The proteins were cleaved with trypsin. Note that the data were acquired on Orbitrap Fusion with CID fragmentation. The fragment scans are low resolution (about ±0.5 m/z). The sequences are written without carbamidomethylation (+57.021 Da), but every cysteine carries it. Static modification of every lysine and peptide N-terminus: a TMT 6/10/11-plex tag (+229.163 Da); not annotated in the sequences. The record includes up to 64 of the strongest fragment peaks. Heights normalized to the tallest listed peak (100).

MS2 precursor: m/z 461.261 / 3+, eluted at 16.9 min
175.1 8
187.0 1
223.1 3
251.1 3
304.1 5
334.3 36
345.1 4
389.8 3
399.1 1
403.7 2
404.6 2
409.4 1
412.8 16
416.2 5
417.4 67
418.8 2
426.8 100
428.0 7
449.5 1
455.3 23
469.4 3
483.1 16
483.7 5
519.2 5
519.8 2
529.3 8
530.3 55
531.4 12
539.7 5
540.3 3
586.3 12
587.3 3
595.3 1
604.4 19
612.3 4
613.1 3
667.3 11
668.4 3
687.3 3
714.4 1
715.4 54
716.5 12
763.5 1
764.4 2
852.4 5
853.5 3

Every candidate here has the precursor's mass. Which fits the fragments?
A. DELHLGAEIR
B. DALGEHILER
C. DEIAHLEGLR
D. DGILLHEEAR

Selected: B, DALGEHILER. How many b and y ions match? 8 for A, 20 for B, 5 for C and 4 for D.

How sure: 0.99
Annotated peaks: 175.1: y1, 304.1: y2, 334.3: y5^2, 345.1: b1, 389.8: y6-18^2, 416.2: b2, 417.4: y3, 426.8: b6^2, 455.3: prec-18^3, 483.1: b7^2, 519.2: y9^2, 529.3: b3, 530.3: y4, 531.4: y4 isotope, 540.3: b8^2, 586.3: b4, 587.3: b4 isotope, 604.4: b9^2, 667.3: y5, 668.4: y5 isotope, 715.4: b5, 716.5: b5 isotope, 852.4: b6